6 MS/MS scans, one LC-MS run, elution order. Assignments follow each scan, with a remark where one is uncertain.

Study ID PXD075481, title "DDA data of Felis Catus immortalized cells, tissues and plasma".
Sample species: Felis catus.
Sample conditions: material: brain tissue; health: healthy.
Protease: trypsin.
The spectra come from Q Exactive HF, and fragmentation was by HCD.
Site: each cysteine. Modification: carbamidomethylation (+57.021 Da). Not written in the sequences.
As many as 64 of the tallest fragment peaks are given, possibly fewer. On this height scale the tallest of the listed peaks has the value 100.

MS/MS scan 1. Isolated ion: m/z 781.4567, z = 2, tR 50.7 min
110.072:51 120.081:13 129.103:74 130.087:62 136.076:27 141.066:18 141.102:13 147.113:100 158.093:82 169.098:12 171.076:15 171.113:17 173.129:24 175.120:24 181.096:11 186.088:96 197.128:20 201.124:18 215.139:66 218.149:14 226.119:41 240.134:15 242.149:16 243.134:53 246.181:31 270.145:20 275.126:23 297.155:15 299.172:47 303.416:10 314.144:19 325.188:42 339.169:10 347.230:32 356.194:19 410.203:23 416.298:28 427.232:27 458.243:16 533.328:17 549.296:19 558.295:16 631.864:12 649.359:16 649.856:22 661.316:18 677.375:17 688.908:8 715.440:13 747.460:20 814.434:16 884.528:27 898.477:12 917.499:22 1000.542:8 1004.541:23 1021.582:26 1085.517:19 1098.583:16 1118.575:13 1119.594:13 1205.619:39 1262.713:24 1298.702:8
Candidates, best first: {"NALGAIHHTISVTVK isolated at M+1": "very strong, 99%"}
Explained peaks:
y1 147.113
y2 246.181
y3 347.230
y5 533.328
y7 747.460
y8 884.528
y9 1021.582
y12 1262.713
y12++ 631.864
b2 186.088
b3 299.172
b4 356.194
b5 427.232
b7 677.375
b8 814.434
b9++ 458.243
b11++ 558.295
y1-H2O 129.103
y1-NH3 130.087
y9-NH3 1004.541
b4-NH3 339.169
b5-NH3 410.203
b11-NH3 1098.583
b11-H2O++ 549.296
b13-NH3 1298.702
b13-H2O++ 649.359
b13-NH3++ 649.856
a2 158.093
internal LG 171.113
internal IS-CO 173.129
internal TI-H2O 197.128
internal IS 201.124
internal TI 215.139
internal ALG 242.149
internal HH 275.126
immonium H 110.072

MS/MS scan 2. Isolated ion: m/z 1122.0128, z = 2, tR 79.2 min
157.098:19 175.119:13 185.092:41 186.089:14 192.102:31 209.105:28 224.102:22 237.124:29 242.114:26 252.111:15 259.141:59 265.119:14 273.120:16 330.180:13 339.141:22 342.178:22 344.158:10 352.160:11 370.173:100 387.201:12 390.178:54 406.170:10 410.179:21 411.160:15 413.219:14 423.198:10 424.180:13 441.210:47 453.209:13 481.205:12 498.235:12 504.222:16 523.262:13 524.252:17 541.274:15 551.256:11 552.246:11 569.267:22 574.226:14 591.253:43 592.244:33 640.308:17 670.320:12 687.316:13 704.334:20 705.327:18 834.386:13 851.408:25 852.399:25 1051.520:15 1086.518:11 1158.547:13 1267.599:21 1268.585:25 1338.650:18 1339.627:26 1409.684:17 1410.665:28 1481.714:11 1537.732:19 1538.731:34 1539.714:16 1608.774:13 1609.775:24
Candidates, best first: {"YTPSGQAGAAASESLFISNHAY isolated at M+1": "moderate, 80%"}
Explained peaks:
y3 390.178
y4 504.222
y5 591.253
y6 704.334
y7 851.408
y9 1051.520
y11 1267.599
y12 1338.650
y13 1409.684
y15 1537.732
y16 1608.774
b2 265.119
b7 705.327
b16 1538.731
y5-NH3 574.226
y7-NH3 834.386
b3-H2O 344.158
b7-H2O 687.316
a2 237.124
internal PSG-H2O 224.102
internal PSG 242.114
internal SGQ 273.120
internal SNH 339.141
internal PSGQ 370.173
internal SNHA 410.179
internal PSGQA 441.210
internal PSGQAG 498.235
y16 M+1 1609.775

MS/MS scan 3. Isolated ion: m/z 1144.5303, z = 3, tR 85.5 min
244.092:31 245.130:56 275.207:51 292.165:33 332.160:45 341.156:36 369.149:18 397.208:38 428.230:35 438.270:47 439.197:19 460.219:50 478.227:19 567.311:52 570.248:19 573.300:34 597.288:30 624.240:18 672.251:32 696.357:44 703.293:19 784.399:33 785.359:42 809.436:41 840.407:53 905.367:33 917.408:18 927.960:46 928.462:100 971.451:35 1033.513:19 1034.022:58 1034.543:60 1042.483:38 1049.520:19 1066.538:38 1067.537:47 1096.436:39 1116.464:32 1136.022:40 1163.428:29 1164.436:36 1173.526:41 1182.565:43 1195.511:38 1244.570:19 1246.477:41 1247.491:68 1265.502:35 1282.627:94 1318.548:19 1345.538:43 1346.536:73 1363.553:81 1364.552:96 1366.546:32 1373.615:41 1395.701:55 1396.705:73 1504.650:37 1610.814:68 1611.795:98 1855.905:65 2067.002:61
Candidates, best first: {"GDADTKDDSEETVPNPFSQLTDQELEEYKK isolated at M+3": "moderate, 75%", "GDADTKDDSEETVPN[Deamidated]PFSQLTDQELEEYKK isolated at M+2": "very weak, 10%"}
Explained peaks under the best match:
y2 275.207
y3 438.270
y4 567.311
y5 696.357
y6 809.436
y8 1066.538
y10 1282.627
y11 1395.701
y13 1610.814
y15++ 927.960
y17++ 1033.513
b3 244.092
b7 703.293
b11 1163.428
b13 1363.553
y8-NH3 1049.520
b6-H2O 570.248
b12-H2O 1246.477
b12-NH3++ 624.240
b13-H2O 1345.538
b13-NH3 1346.536
internal PFS 332.160
internal PFSQ 460.219
internal PFSQL 573.300
y15++ M+1 928.462
y17++ M+1 1034.022
y8 M+1 1067.537
b11 M+1 1164.436
b12-H2O M+1 1247.491
b13 M+1 1364.552
y11 M+1 1396.705

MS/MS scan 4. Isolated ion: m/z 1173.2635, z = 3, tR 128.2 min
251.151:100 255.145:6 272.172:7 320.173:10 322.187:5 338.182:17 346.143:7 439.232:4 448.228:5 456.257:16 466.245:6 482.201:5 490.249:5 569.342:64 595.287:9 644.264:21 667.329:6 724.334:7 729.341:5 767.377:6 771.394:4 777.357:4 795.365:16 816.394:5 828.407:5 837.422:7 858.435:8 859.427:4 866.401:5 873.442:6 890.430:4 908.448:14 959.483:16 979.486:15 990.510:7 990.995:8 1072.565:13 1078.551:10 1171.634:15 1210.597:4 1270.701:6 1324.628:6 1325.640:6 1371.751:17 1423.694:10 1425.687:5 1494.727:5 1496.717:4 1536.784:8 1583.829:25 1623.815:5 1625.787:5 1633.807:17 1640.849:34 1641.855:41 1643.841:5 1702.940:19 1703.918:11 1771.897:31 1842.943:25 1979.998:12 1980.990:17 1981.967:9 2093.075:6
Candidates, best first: {"IHSQEEALAVMDVLHAMGPDTVVITSSDLPSPR isolated at M+2": "very strong, 99%"}
Explained peaks:
y2 272.172
y4 456.257
y5 569.342
y7 771.394
y8 858.435
y9 959.483
y10 1072.565
y11 1171.634
y12 1270.701
y13 1371.751
y15 1583.829
y16 1640.849
y17 1771.897
y18 1842.943
y19 1979.998
y20 2093.075
b2 251.151
b3 338.182
b4 466.245
b5 595.287
b6 724.334
b7 795.365
b8 908.448
b9 979.486
b9++ 490.249
b10 1078.551
b12 1324.628
b13 1423.694
b14 1536.784
b15++ 837.422
y2-NH3 255.145
y4-NH3 439.232
y16-NH3 1623.815
y23-H2O++ 1210.597
b3-H2O 320.173
b4-H2O 448.228
b7-H2O 777.357
b8-H2O 890.430
b15-H2O++ 828.407
internal LHA 322.187
internal VMD 346.143
internal HSQE 482.201
b12 M+1 1325.640
y16 M+1 1641.855
y19 M+1 1980.990

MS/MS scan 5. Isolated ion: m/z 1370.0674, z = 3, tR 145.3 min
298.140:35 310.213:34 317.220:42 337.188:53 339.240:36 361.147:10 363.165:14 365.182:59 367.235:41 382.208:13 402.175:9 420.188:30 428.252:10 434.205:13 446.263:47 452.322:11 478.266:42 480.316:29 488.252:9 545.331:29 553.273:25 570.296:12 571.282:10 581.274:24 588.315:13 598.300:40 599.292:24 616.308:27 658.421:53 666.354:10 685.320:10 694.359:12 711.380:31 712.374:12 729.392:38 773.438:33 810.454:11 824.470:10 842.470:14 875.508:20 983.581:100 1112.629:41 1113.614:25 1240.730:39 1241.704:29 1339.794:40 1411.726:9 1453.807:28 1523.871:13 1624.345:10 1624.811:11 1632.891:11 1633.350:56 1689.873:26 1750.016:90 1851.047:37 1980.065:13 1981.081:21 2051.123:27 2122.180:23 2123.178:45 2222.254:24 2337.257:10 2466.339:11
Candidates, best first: {"SFQGPVLIGSSQGGVN[Deamidated]IEDVAAETPEAIVKEPIDIVEGIK isolated at M+1": "moderate, 70%", "SFQGPVLIGSSQ[Deamidated]GGVNIEDVAAETPEAIVKEPIDIVEGIK isolated at M+1": "very weak, 15%"}
Explained peaks under the best match:
y3 317.220
y4 446.263
y5 545.331
y6 658.421
y7 773.438
y9 983.581
y10 1112.629
y11 1240.730
y12 1339.794
y16 1750.016
y16++ 875.508
y17 1851.047
y18 1980.065
y19 2051.123
y20 2122.180
y32++ 1633.350
y33++ 1689.873
b3 363.165
b4 420.188
b6 616.308
b7 729.392
b8 842.470
y4-H2O 428.252
y32-H2O++ 1624.345
b4-H2O 402.175
b6-H2O 598.300
b6-NH3 599.292
b7-H2O 711.380
b7-NH3 712.374
b8-H2O 824.470
b17-H2O 1624.811
a6 588.315
internal PEA 298.140
internal PVL 310.213
internal GPVL 367.235
internal QGPV 382.208
internal PVLIG 480.316
y18 M+1 1981.081
y20 M+1 2123.178

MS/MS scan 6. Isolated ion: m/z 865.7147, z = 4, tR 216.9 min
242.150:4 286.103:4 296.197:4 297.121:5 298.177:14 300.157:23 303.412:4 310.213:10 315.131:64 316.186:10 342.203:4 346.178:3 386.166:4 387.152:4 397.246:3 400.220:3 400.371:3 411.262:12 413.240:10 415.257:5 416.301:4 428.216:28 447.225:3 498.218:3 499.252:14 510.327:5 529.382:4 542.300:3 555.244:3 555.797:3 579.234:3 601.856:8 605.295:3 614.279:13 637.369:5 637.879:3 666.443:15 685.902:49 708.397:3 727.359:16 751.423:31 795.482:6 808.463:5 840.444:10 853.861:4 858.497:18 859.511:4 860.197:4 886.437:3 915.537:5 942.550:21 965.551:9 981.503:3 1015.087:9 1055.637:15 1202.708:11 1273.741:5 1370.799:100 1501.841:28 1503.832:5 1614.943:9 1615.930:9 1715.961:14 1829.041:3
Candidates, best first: {"DAQIADILSTSESVVTITIMPAFIFEHIIKR isolated at M+1": "very strong, 99%"}
Explained peaks:
y3 416.301
y4 529.382
y5 666.443
y6 795.482
y7 942.550
y8 1055.637
y9 1202.708
y9++ 601.856
y10 1273.741
y10++ 637.369
y11 1370.799
y11++ 685.902
y12 1501.841
y12++ 751.423
y13 1614.943
y14 1715.961
y14++ 858.497
y15 1829.041
y16++ 965.551
y17++ 1015.087
b3 315.131
b4 428.216
b5 499.252
b6 614.279
b7 727.359
b8 840.444
b3-H2O 297.121
a4 400.220
internal QI 242.150
internal TIT-H2O 298.177
internal IAD 300.157
internal TIT 316.186
internal DIL 342.203
internal TIM 346.178
internal IADI 413.240
internal ILST 415.257